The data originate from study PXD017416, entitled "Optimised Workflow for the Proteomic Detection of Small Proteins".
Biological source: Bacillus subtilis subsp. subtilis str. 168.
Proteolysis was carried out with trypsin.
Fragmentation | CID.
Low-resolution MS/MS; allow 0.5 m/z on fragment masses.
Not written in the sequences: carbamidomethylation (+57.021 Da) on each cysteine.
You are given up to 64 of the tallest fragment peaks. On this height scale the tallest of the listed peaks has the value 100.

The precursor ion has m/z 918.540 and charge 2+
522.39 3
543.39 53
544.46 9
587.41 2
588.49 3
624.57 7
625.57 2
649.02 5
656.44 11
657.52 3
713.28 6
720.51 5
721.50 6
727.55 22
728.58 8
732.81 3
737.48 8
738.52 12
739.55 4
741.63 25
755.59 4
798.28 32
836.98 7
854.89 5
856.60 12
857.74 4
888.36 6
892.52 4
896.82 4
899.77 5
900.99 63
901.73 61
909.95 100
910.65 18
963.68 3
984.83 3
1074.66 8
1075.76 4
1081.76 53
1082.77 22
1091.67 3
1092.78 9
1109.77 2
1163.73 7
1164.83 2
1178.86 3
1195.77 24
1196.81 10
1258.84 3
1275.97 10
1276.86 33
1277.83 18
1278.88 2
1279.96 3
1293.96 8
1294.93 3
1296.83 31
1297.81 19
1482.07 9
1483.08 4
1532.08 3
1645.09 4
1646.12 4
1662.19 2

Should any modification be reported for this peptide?
No, none to report.

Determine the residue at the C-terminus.
Arginine (R).

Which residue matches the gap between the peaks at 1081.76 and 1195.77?
The gap comes to 114.01. The residue that fits is asparagine (N), residue mass 114.04.

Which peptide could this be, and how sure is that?
QLIGKTNPKEALPGTIR
Probability correct: 0.99

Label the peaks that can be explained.
909.95 (precursor-H2O 2+), 543.39 (y5), 1081.76 (y10), 1276.86 (b12-NH3), 798.28 (y15 2+), 1296.83 (y12), 741.63 (y14 2+), 1195.77 (y11), 727.55 (y7), 1082.77 (y10 M+1), 1297.81 (y12 M+1), 1277.83 (b12-NH3 M+1), 856.60 (y8), 738.52 (b7-NH3), 656.44 (y6), 1275.97 (b12-H2O), 1196.81 (y11 M+1), 1482.07 (y14), 1092.78 (b10-NH3), 544.46 (y5 M+1), 728.58 (y7 M+1), 1293.96 (b12), 737.48 (b7-H2O), 624.57 (b6-NH3), 1163.73 (b11-NH3), 649.02 (y12 2+), 1645.09 (b16-NH3), 1483.08 (y14 M+1), 755.59 (b7), 739.55 (b7-NH3 M+1), 857.74 (y8 M+1), 1646.12 (b16-NH3 M+1), 522.39 (b5-H2O), 1294.93 (b12 M+1), 963.68 (b9-NH3), 1091.67 (b10-H2O), 1532.08 (b15-NH3), 657.52 (y6 M+1), 625.57 (b6-NH3 M+1), 1109.77 (b10), 1164.83 (b11-NH3 M+1), 1662.19 (b16)

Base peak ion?
The peak at m/z 909.95 is assigned to precursor-H2O 2+, which represents the whole peptide after loss of water.

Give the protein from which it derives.
Nucleoside diphosphate kinase (ndk, P31103), residues 87 to 103.

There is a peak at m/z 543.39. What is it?
The peak at m/z 543.39 comes from y5, that is, the last 5 residues (PGTIR), charge 1+.

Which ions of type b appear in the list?
b7, b10, b12 and b16.